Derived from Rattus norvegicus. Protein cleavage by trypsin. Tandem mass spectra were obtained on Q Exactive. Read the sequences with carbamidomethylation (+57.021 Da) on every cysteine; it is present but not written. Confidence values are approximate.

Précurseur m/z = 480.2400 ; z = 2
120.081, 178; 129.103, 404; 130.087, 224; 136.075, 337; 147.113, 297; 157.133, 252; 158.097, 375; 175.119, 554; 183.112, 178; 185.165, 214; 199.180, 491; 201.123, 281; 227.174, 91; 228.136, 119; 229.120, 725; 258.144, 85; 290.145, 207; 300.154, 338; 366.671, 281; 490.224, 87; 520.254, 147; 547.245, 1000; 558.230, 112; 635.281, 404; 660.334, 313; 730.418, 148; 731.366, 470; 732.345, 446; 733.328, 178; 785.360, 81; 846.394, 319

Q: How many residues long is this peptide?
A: Its length is 9 residues.

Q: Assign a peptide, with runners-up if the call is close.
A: LDALGAEDR
Match probability: 90%

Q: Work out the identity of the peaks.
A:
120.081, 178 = unassigned; 129.103, 404 = unassigned; 130.087, 224 = unassigned; 136.075, 337 = unassigned; 147.113, 297 = unassigned; 157.133, 252 = unassigned; 158.097, 375 = unassigned; 175.119, 554 = y1; 183.112, 178 = unassigned; 185.165, 214 = unassigned; 199.180, 491 = unassigned; 201.123, 281 = a2; 227.174, 91 = unassigned; 228.136, 119 = unassigned; 229.120, 725 = b2; 258.144, 85 = unassigned; 290.145, 207 = y2; 300.154, 338 = b3; 366.671, 281 = unassigned; 490.224, 87 = y4; 520.254, 147 = unassigned; 547.245, 1000 = y5; 558.230, 112 = unassigned; 635.281, 404 = unassigned; 660.334, 313 = y6; 730.418, 148 = unassigned; 731.366, 470 = y7; 732.345, 446 = unassigned; 733.328, 178 = unassigned; 785.360, 81 = b8; 846.394, 319 = y8

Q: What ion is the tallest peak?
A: m/z: 547.245 | Ion: y5 | Description: the last 5 residues (GAEDR), charge 1+